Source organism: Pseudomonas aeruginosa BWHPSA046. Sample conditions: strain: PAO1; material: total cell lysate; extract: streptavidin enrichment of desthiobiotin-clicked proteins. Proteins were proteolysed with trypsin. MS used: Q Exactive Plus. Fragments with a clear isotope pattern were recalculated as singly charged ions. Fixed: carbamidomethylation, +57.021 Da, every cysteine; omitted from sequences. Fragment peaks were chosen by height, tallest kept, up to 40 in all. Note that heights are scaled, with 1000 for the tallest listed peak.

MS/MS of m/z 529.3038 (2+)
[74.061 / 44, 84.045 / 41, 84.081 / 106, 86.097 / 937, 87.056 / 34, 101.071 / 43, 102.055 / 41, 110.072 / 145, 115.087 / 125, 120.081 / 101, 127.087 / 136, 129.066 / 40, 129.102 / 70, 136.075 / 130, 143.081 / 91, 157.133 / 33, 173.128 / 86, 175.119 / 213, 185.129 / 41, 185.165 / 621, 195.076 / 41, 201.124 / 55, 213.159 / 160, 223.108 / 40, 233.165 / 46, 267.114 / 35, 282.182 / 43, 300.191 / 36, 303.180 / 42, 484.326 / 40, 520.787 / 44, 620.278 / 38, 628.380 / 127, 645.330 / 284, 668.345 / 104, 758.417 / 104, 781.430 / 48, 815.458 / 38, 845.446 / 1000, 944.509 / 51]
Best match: LVSIDNIQR [confident, 98%]
Chemical formula: C45H80N14O15 | Cleavages seen: 6 of 8 | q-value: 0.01 | Protein's organism: Pseudomonas aeruginosa | Measured neutral mass: 1056.593 Da
Interpreted peaks:
84.045 imm(Q-NH3)
86.097 imm(L/I)
87.056 imm(N)
101.071 imm(Q)
173.128 internal SI-CO
175.119 y1
185.165 a2
201.124 internal SI
213.159 b2
282.182 b3-H2O
300.191 b3
303.180 y2
520.787 prec-NH3++
645.330 y5
758.417 y6
845.446 y7
944.509 y8